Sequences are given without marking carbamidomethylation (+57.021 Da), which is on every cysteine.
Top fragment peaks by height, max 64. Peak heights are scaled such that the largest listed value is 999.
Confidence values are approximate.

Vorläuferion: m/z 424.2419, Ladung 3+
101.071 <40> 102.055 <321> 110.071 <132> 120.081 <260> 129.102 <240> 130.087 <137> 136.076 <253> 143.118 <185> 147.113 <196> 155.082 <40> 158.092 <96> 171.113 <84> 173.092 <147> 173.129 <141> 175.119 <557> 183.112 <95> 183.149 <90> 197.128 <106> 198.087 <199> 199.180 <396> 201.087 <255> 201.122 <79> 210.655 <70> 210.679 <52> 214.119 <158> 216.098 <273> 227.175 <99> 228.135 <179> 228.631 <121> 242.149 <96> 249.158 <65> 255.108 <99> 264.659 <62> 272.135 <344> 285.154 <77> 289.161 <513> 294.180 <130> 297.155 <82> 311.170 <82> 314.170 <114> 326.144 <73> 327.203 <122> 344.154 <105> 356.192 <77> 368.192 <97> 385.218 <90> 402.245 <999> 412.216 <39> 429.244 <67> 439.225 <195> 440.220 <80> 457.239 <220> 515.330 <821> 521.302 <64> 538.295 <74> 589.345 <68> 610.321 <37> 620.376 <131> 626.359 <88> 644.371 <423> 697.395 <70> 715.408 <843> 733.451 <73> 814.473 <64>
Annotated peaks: y1 +R = 175.119 | y2 +N = 289.161 | y3 +I = 402.245 | y4 +L = 515.330 | y5 +E = 644.371 | y6 +A = 715.408 | y7 +V = 814.473 | b3 +AGI = 242.149 | b4 +N = 356.192 | b5 +T = 457.239 | y1-NH3 = 158.092 | y2-NH3 = 272.135 | y3-NH3 = 385.218 | y5-H2O = 626.359 | y6-H2O = 697.395 | b5-H2O = 439.225 | b6-H2O = 538.295 | b7-NH3 = 610.321 | a2 = 101.071 | a5 = 429.244 | internal GI-CO = 143.118 | internal GI = 171.113 | internal AE-CO = 173.092 | internal TV-CO = 173.129 | internal TV-H2O = 183.112 | internal NT-H2O = 198.087 | internal LI-CO = 199.180 | internal AE = 201.087 | internal TV = 201.122 | internal NT = 216.098 | internal LI = 227.175 | internal IN = 228.135 | internal GIN = 285.154 | internal AEL = 314.170 | immonium E = 102.055
Plausible peptides: {"AGINTVAELINR": "99%"}
Formula: C54H95N17O18 | Mass error: -0.2 ppm | Explained intensity: 72% | Bond coverage: 9 of 11 | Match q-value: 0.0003 | Order not fixed by the main ion series: A1-I3

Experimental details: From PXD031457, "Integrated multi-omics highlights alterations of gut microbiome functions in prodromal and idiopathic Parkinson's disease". Proteins were digested with trypsin. Mass spectrometer: Q Exactive HF.